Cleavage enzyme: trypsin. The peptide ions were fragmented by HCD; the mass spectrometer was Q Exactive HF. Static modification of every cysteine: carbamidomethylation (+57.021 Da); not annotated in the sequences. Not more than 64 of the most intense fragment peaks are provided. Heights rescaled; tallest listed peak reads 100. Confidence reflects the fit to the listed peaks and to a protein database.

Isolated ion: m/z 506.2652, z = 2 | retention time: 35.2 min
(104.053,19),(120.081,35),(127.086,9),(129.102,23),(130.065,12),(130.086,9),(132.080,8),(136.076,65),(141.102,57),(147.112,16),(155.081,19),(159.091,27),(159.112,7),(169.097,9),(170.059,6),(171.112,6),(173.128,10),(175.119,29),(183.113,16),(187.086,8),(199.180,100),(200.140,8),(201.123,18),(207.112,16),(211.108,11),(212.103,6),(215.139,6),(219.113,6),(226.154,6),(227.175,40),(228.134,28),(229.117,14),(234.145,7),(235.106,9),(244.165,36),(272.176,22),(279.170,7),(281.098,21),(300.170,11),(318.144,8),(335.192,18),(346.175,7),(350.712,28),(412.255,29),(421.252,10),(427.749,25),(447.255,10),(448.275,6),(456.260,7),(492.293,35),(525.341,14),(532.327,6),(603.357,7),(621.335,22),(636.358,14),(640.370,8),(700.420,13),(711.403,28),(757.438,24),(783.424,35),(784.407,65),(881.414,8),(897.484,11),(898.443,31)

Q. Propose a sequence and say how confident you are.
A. INYEAFVR [99%]

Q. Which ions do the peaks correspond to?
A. imm(Y) at 136.076; imm(F) at 120.081; y4 at 492.293; y7 at 898.443; y1 at 175.119; b2 at 228.134; y5 at 621.335; b2-NH3 at 211.108; y3 at 421.252; y7-NH3 at 881.414; a2 at 200.140

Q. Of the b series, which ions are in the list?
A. b2.

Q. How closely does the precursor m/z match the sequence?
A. -2.7 ppm, based on a calculated m/z of 506.2665.

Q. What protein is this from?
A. Myosin light polypeptide 6 (MYL6, P60660), residues 139 to 146.

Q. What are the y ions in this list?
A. y1, y3, y4, y5 and y7.